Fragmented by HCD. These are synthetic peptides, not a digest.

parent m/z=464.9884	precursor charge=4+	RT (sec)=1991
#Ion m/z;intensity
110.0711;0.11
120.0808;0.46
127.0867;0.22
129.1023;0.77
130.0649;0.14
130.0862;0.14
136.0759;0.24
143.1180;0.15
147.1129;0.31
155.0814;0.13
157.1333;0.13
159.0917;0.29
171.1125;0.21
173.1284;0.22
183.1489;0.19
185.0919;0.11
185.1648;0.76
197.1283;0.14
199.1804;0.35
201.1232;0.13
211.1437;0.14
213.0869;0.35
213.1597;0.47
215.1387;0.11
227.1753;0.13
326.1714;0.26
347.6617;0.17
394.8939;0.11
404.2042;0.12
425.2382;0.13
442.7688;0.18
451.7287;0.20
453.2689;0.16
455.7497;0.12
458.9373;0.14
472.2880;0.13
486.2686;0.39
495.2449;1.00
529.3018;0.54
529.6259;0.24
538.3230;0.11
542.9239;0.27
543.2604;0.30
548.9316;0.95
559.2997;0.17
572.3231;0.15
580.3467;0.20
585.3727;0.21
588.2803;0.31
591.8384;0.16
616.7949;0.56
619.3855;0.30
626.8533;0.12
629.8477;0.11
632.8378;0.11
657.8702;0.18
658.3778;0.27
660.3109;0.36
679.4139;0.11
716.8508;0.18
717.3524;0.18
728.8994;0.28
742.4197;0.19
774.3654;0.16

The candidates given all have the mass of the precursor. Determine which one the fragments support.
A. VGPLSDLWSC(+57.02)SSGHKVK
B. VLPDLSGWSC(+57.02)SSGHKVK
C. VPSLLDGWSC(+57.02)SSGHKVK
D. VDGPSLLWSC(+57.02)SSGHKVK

B
The counts of b and y ions that match are 5 for A, 13 for B, 7 for C and 5 for D.

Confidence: 99%
Annotated peaks: 495.2449 [y9^2+], 548.9316 [y15^3+], 129.1023 [y1-18], 185.1648 [a2], 616.7949 [y11^2+], 213.1597 [b2], 660.3109 [y12^2+], 588.2803 [y10^2+], 147.1129 [y1], 159.0917 [imm. W], 326.1714 [int. LPD], 451.7287 [y8^2+], 742.4197 [y7], 717.3524 [y13^2+ 13C], 716.8508 [y13^2+], 774.3654 [y14^2+], 130.0862 [y1-17], 425.2382 [b4], 538.3230 [b5], 110.0711 [imm. H]